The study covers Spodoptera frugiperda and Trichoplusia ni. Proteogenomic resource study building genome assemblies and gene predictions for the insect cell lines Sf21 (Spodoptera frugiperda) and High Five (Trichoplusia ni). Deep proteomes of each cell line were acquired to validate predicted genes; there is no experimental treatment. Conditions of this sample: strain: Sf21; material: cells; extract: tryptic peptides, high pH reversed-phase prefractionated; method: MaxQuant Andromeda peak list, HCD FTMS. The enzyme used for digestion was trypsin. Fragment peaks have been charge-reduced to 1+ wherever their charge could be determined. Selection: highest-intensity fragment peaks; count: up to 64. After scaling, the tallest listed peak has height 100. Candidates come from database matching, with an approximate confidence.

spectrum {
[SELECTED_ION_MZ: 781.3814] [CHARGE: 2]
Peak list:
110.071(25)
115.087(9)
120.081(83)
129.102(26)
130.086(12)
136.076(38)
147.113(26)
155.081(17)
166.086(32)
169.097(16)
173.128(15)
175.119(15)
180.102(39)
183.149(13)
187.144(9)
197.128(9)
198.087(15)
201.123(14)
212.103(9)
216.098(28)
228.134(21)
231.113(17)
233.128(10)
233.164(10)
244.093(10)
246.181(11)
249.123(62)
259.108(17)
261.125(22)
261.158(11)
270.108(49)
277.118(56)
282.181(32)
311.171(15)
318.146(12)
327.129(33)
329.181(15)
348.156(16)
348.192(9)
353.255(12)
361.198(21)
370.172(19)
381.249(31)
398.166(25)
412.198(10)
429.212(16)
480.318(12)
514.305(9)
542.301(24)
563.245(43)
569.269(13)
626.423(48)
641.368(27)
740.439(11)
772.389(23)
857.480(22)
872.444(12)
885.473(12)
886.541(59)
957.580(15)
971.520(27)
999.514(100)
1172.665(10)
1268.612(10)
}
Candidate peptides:
1. FGRPWQLNPGDGAF, 0.85
PTMs: none
Monoisotopic mass: 1560.7474 Da
Precursor error: +0.6 ppm
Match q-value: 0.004
Observed mass: 1560.748 Da
Cleavage: one end was not made by the enzyme
Fragment matches:
ion	m/z
imm F	120.081
y1	166.086
internal DGA	244.093
internal PGD	270.108
internal PGDG	327.129
b3	361.198
internal PGDGA	398.166
internal PWQ	412.198
y6	563.245
b6	772.389
a7	857.480
b7	885.473
a8	971.520
b8	999.514
b11	1268.612